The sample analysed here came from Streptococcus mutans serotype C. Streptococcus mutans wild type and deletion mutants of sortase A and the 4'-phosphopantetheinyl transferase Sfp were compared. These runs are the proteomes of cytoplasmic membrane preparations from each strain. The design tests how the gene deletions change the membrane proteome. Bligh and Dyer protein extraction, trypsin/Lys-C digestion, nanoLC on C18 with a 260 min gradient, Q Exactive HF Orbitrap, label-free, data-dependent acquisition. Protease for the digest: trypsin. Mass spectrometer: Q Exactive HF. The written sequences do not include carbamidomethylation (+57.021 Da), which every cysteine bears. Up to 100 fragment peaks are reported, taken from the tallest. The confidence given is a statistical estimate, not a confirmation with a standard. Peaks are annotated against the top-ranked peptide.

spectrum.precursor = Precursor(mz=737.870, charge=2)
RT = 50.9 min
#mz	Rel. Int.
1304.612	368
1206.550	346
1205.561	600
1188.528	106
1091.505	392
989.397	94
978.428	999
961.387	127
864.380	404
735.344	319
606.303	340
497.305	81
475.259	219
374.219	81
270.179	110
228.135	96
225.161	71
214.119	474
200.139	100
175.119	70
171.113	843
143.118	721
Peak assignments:
m/z 175.119: y1 +R
m/z 374.219: y3 +QA
m/z 475.259: y4 +T
m/z 606.303: y5 +M
m/z 735.344: y6 +E
m/z 864.380: y7 +E
m/z 978.428: y8 +N
m/z 1091.505: y9 +L
m/z 1205.561: y10 +N
m/z 1304.612: y11 +V
m/z 171.113: b2 +AV
m/z 270.179: b3 +V
m/z 497.305: b5 +NL
m/z 961.387: y8-NH3
m/z 1188.528: y10-NH3
m/z 143.118: a2
m/z 200.139: int NL-CO
m/z 214.119: int VN
m/z 228.135: int NL
Proposed peptides:
#1 AVVNLNEEMTQAR | secure
Mods: none; Chemical formula: C60H103N19O22S; Theoretical neutral mass: 1473.7246 Da; Bonds covered: 10 of 12; Protein match: Endonuclease MutS2 (mutS2, Q8DSD1); Protein positions: 224-236; Observed mass: 1473.725 Da; Stretches of unproven order: A1-V2, Q11-A12